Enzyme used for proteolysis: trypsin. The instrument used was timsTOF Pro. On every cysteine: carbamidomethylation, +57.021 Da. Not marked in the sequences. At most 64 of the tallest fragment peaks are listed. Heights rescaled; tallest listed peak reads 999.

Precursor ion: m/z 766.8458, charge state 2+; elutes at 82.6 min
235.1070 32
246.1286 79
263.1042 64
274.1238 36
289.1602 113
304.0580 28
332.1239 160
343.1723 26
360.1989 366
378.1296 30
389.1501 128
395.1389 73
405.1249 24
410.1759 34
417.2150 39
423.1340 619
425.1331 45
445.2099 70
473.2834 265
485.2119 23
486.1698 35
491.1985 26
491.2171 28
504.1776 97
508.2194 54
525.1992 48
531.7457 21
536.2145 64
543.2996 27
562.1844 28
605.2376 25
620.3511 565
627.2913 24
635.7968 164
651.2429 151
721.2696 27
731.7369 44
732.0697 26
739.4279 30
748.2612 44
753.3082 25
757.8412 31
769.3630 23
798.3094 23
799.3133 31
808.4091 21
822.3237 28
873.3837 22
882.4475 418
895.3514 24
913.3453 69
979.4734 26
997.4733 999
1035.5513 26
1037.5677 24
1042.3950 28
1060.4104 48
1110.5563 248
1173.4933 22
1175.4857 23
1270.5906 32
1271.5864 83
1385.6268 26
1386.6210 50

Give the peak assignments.
ion	m/z
y3 +GGR	289.1602
y4 +A	360.1989
y5 +L	473.2834
y6 +F	620.3511
y8 +DF	882.4475
y9 +D	997.4733
y10 +I	1110.5563
y11 +C	1270.5906
y11²⁺	635.7968
y12 +D	1385.6268
b2 +FD	263.1042
b3 +C	423.1340
b4 +I	536.2145
b5 +D	651.2429
b7 +DF	913.3453
b8 +F	1060.4104
b9 +L	1173.4933
y4-NH3	343.1723
y9-H2O	979.4734
y11-NH3²⁺	627.2913
b3-H2O	405.1249
b6-H2O	748.2612
b8-H2O	1042.3950
a2	235.1070
a3	395.1389
a4	508.2194
p-H2O²⁺	757.8412
CI-CO internal	246.1286
CI internal	274.1238
DDF internal	378.1296
DCI internal	389.1501
IDDF internal	491.2171
DCID internal	504.1776
DDFF internal	525.1992

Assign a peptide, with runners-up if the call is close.
FDCIDDFFLAGGR (99%)

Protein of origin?
AAA+ ATPase domain-containing protein (EDS130_LOCUS8074, A0A813XL64, Adineta ricciae), residues 102 to 114; number of other genes with the same peptide: 9.

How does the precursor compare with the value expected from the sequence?
A theoretical m/z of 766.8456 puts the error at +0.3 ppm.

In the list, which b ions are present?
b2, b3, b4, b5, b7, b8 and b9.